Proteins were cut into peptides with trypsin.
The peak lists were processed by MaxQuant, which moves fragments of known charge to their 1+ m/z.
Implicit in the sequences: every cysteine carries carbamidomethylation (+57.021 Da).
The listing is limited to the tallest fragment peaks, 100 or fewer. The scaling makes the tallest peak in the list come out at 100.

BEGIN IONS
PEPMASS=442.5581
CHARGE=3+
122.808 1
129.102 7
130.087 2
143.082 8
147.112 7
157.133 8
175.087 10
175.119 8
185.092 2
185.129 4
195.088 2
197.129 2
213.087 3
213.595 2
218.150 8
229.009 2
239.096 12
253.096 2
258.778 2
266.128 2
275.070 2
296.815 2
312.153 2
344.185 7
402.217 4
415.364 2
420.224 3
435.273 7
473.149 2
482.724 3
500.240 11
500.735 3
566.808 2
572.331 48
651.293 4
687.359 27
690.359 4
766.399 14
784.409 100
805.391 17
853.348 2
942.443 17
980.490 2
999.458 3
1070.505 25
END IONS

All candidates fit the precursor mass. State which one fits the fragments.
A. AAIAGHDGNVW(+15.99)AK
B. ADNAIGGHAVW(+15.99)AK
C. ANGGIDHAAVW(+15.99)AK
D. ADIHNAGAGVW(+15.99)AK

Option A, AAIAGHDGNVW(+15.99)AK. In terms of matched b and y ions, the counts are 10 for A, 4 for B, 3 for C and 3 for D.

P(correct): 90%
What each peak is:
* 129.102 = y1-H2O
* 130.087 = y1-NH3
* 143.082 = b2
* 147.112 = y1
* 218.150 = y2
* 266.128 = internal AGH
* 402.217 = y3-H2O
* 420.224 = y3
* 500.240 = y9 2+
* 690.359 = y6
* 805.391 = y7
* 942.443 = y8
* 999.458 = y9
* 1070.505 = y10